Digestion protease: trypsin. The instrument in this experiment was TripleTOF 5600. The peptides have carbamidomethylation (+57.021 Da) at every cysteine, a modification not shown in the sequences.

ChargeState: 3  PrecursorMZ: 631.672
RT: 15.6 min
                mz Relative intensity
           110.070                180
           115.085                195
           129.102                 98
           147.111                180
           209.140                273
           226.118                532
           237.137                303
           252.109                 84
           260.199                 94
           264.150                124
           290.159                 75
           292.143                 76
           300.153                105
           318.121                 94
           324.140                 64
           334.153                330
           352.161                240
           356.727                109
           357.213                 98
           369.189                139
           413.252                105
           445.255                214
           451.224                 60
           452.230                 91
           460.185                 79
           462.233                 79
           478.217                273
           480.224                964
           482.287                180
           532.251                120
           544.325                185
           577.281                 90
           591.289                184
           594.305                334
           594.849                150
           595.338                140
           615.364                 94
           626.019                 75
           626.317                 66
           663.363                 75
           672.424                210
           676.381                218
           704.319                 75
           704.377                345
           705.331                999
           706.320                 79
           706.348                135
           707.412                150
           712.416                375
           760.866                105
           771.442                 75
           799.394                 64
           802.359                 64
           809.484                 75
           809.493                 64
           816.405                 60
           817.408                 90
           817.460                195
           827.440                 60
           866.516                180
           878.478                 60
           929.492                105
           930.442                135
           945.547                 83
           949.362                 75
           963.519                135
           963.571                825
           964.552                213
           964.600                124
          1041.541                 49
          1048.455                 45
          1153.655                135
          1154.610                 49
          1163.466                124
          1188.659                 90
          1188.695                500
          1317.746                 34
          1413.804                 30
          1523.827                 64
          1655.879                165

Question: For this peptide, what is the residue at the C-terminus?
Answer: It is lysine (K).

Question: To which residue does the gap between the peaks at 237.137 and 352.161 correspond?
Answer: Here the gap is 115.024, a match for aspartate (D) with its residue mass of 115.027.

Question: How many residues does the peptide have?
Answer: It has 17 residues.

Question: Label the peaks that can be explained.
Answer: 147.111 -> y1; 260.199 -> y2; 672.424 -> y6; 809.484 -> y7; 866.516 -> y8; 963.571 -> y9; 482.287 -> y9^2; 1188.659 -> y11; 594.849 -> y11^2; 1413.804 -> y13; 878.478 -> y16^2; 237.137 -> b2; 352.161 -> b3; 480.224 -> b4; 577.281 -> b5; 705.331 -> b6; 930.442 -> b8; 704.319 -> b13^2; 760.866 -> b14^2; 817.408 -> b15^2; 129.102 -> y1-H2O; 945.547 -> y9-H2O; 1523.827 -> y14-H2O; 334.153 -> b3-H2O; 209.140 -> a2; 226.118 -> internal QP; 252.109 -> internal GHG; 292.143 -> internal PGH; 591.289 -> internal PGHGEL; 110.070 -> Imm-H

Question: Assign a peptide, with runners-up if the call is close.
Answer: HVDQPQPQPGHGELLIK [99%]

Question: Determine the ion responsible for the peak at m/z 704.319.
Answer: The ion b13^2 accounts for m/z 704.319: the first 13 residues (HVDQPQPQPGHGE), charge 2+.